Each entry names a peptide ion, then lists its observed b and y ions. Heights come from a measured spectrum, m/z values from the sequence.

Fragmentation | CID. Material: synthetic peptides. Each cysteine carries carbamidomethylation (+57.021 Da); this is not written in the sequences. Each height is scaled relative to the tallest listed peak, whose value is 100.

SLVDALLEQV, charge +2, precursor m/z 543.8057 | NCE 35
- (201.123,3) = b2
- (246.145,7) = y2
- (300.192,6) = b3
- (375.187,19) = y3
- (415.219,3) = b4
- (486.256,20) = b5
- (488.271,100) = y4
- (599.340,99) = b6
- (601.356,18) = y5
- (672.393,4) = y6
- (712.424,31) = b7
- (787.420,9) = y7
- (841.467,15) = b8
- (886.488,4) = y8
- (969.525,13) = b9

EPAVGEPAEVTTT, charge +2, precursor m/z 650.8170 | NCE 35
- (221.113,5) = y2
- (322.161,11) = y3
- (397.208,4) = b4
- (421.229,7) = y4
- (550.272,4) = y5
- (583.272,100) = b6
- (718.362,19) = y7
- (751.362,4) = b8
- (880.405,19) = b9
- (904.426,5) = y9
- (979.473,37) = b10
- (1080.521,21) = b11

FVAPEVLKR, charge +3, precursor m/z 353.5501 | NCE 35
- (247.144,13) = b2
- (258.187,2) = y4(2+)
- (322.708,1) = y5(2+)
- (371.235,7) = y6(2+)
- (406.753,100) = y7(2+)
- (456.287,11) = y8(2+)

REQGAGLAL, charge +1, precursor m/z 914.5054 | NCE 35
- (286.151,22) = b2
- (316.223,1) = y3
- (414.210,22) = b3
- (471.231,17) = b4
- (501.303,5) = y6
- (542.268,19) = b5
- (599.290,25) = b6
- (629.362,8) = y7
- (712.374,35) = b7
- (758.404,5) = y8
- (783.411,100) = b8

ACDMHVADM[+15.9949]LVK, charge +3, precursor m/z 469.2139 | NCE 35
- (147.113,1) = y1
- (232.075,8) = b2
- (308.104,5) = b5(2+)
- (347.102,6) = b3
- (357.639,7) = b6(2+)
- (393.157,2) = b7(2+)
- (396.220,5) = y7(2+)
- (450.671,7) = b8(2+)
- (506.301,3) = y4
- (524.188,2) = b9(2+)
- (530.270,21) = y9(2+)
- (580.730,4) = b10(2+)
- (587.783,100) = y10(2+)
- (615.201,6) = b5
- (621.328,4) = y5
- (630.265,2) = b11(2+)
- (667.799,43) = y11(2+)
- (692.365,11) = y6
- (791.433,5) = y7

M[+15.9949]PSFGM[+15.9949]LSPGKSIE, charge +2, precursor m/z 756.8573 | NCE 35
- (245.095,5) = b2
- (261.145,2) = y2
- (332.127,2) = b3
- (348.177,2) = y3
- (415.735,1) = y8(2+)
- (476.271,3) = y4
- (479.196,3) = b4
- (489.252,1) = y9(2+)
- (517.763,2) = y10(2+)
- (533.293,5) = y5
- (536.217,2) = b5
- (583.273,3) = b11(2+)
- (591.297,1) = y11(2+)
- (626.789,23) = b12(2+)
- (630.346,100) = y6
- (634.813,5) = y12(2+)
- (683.253,35) = b6
- (717.378,39) = y7
- (796.337,20) = b7
- (830.462,10) = y8
- (883.369,60) = b8
- (977.497,5) = y9
- (980.422,1) = b9
- (1034.519,20) = y10
- (1037.443,5) = b10
- (1165.538,10) = b11
- (1181.587,11) = y11
- (1252.570,5) = b12
- (1268.619,10) = y12
- (1365.672,2) = y13